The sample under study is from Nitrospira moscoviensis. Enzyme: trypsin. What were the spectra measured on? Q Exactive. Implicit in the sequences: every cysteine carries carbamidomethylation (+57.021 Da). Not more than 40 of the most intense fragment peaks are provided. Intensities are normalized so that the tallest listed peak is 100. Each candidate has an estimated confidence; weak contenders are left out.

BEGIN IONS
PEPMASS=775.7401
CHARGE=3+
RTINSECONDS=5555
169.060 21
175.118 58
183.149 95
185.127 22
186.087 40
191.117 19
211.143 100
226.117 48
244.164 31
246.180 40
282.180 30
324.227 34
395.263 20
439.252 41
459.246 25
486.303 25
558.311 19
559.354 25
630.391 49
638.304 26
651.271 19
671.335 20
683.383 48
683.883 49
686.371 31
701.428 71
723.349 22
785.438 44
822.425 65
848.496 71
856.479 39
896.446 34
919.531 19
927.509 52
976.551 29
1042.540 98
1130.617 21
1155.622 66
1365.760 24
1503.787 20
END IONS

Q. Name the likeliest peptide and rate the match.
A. AICLQHVPFEGPGAFAASLALR [99%]

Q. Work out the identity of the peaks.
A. 175.118 -> y1 +R, 559.354 -> y5, 630.391 -> y6 +A, 701.428 -> y7 +A, 848.496 -> y8 +F, 919.531 -> y9 +A, 976.551 -> y10 +G, 1130.617 -> y12 +GP, 1503.787 -> y15 +PFE, 185.127 -> b2 +AI, 822.425 -> b7, 226.117 -> internal PGA